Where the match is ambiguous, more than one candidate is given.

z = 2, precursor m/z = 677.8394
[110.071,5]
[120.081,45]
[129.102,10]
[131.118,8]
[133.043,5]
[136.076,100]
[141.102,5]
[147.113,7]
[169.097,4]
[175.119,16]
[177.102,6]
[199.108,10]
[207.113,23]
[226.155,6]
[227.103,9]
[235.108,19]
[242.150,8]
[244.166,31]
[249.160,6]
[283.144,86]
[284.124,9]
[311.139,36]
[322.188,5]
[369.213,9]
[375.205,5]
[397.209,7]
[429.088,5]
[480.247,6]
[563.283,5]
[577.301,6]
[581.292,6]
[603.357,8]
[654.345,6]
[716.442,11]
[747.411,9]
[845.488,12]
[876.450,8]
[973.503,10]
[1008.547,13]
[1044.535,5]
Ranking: {"YFAPEGLTTMPK": "very strong, 99%"}
Modified residues: none | Molecular formula: C63H95N13O18S | Mass error: +0.3 ppm | Intensity explained: 69% | Bonds covered: 8 of 11
Assigned peaks:
[110.071,5] ?
[120.081,45] imm. F
[129.102,10] y1-H2O
[131.118,8] ?
[133.043,5] ?
[136.076,100] imm. Y
[141.102,5] AP-CO internal
[147.113,7] y1
[169.097,4] AP internal
[175.119,16] ?
[177.102,6] ?
[199.108,10] PE-CO internal
[207.113,23] ?
[226.155,6] y2-H2O
[227.103,9] PE internal
[235.108,19] ?
[242.150,8] ?
[244.166,31] y2
[249.160,6] ?
[283.144,86] a2
[284.124,9] PEG internal
[311.139,36] b2
[322.188,5] ?
[369.213,9] ?
[375.205,5] y3
[397.209,7] PEGL internal
[429.088,5] ?
[480.247,6] ?
[563.283,5] ?
[577.301,6] y5
[581.292,6] ?
[603.357,8] ?
[654.345,6] ?
[716.442,11] ?
[747.411,9] y7
[845.488,12] ?
[876.450,8] y8
[973.503,10] y9
[1008.547,13] ?
[1044.535,5] y10

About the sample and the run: This one is from Homo sapiens. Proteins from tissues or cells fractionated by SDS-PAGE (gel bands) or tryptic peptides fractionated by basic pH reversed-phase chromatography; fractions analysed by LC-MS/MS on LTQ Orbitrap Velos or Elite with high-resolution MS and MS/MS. Experimental condition: clinical group: histologically normal; time: adult; material: monocytes; extract: SDS-PAGE gel protein fractionation; method: gel fractionation, LTQ Orbitrap Velos; fraction: 21. The spectra were recorded with HCD fragmentation.